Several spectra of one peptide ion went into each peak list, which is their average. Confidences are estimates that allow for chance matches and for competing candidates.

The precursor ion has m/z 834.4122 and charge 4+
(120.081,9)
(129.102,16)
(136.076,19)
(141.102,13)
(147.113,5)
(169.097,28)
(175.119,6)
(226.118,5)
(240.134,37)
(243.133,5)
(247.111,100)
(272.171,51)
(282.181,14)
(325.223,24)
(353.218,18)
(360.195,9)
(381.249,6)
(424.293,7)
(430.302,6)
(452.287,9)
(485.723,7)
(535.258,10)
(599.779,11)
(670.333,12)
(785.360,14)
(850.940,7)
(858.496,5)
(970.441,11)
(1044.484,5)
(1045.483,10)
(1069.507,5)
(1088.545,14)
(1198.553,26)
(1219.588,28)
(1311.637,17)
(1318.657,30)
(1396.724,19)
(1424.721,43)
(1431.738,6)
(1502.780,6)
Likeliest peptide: DRPMAVN[+0.9840]GQVEILPMM[+15.9949]YLALSYDHRLIDG (uncertain, 45%); or DRPMAVN[+0.9840]GQVEILPM[+15.9949]MYLALSYDHRLIDG (uncertain, 45%)
Protein match: Dihydrolipoyllysine-residue succinyltransferase component of 2-oxoglutarate dehydrogenase complex (sucB, P0AFG6)
Species: Escherichia coli
Peaks accounted for, taking the likeliest candidate:
(120.081,9) none
(129.102,16) none
(136.076,19) Y immonium
(141.102,13) none
(147.113,5) none
(169.097,28) none
(175.119,6) none
(226.118,5) none
(240.134,37) none
(243.133,5) none
(247.111,100) none
(272.171,51) none
(282.181,14) none
(325.223,24) none
(353.218,18) none
(360.195,9) none
(381.249,6) none
(424.293,7) none
(430.302,6) none
(452.287,9) none
(485.723,7) b9^2
(535.258,10) b10^2
(599.779,11) b11^2
(670.333,12) b6
(785.360,14) b7
(850.940,7) none
(858.496,5) none
(970.441,11) b9
(1044.484,5) none
(1045.483,10) none
(1069.507,5) b10
(1088.545,14) none
(1198.553,26) b11
(1219.588,28) none
(1311.637,17) b12
(1318.657,30) none
(1396.724,19) a13
(1424.721,43) b13
(1431.738,6) none
(1502.780,6) none

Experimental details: The sample was taken from Escherichia coli. Fragmentation: HCD.